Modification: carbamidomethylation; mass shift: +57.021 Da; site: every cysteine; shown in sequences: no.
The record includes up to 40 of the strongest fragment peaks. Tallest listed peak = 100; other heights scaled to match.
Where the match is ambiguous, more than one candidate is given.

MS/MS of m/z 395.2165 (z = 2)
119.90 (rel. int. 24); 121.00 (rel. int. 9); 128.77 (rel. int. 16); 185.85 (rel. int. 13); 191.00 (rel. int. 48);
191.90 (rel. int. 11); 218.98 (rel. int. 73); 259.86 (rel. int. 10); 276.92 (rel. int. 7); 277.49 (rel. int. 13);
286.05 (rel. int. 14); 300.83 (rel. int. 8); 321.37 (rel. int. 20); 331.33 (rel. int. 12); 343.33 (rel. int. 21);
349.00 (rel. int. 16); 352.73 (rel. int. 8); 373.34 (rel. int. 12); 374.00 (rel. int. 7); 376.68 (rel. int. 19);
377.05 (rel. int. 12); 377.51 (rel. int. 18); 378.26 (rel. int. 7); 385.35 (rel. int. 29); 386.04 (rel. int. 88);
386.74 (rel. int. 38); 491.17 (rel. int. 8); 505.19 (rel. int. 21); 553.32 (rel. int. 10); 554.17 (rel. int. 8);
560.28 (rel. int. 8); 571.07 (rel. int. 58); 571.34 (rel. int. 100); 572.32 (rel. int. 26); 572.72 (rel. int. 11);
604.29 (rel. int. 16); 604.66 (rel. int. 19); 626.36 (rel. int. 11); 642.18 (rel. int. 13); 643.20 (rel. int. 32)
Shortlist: {"FASHTVK": "more likely than not, 80%"}
Measured neutral mass: 788.418 Da
Peak identities:
571.34 y5
286.05 y5(2+)
642.18 y6
218.98 b2
643.20 b6
191.00 a2
386.04 parent-H2O(2+)
572.32 y5+i

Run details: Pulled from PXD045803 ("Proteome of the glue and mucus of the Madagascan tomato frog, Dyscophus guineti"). In terms of species, the sample is from Dyscophus guineti. Proteins were proteolysed with trypsin. Measurements were performed with Q Exactive as the instrument. Expect fragment mass errors of up to 0.5 m/z.